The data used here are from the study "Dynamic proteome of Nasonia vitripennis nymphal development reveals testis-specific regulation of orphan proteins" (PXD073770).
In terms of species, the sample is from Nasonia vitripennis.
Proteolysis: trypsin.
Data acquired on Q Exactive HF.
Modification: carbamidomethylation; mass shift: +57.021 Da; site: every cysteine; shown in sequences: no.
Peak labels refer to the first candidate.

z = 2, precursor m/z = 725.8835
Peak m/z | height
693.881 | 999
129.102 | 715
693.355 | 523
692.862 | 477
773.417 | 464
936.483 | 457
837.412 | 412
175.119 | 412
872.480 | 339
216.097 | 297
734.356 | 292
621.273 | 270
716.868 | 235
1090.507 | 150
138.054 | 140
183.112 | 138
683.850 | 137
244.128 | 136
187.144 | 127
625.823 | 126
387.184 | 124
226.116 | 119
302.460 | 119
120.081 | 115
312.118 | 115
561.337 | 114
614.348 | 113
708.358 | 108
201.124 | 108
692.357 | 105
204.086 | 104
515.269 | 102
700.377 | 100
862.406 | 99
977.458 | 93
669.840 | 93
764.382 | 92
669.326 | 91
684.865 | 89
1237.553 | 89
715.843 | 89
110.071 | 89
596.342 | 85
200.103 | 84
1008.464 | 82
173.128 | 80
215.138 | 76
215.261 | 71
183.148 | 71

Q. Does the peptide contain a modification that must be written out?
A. Yes. To be listed: oxidation on M8.

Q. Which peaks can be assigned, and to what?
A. a2 173.128, y1 175.119, b2-H2O 183.112, b2 201.124, b4 387.184, y5 561.337, b6-H2O 596.342, b6 614.348, y11 2+ 625.823, parent-CH4SO 2+ 693.881, y6 708.358, parent-H2O 2+ 716.868, y7-CH4SO 773.417, y7 837.412, y8-CH4SO 872.480, y8 936.483

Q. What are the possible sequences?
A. LSADKVEM[Oxidation]ATLTR
Conf.: 99%

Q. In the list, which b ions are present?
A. b2, b4 and b6.

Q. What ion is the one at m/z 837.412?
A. m/z 837.412 represents y7, namely the last 7 residues (EMATLTR), charge 1+.

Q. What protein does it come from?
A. Proteasome subunit alpha type (A0A7M7QWT6), residues 206 to 218.

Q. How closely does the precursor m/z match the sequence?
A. Error in ppm: +1.9 (calculated m/z 725.8821).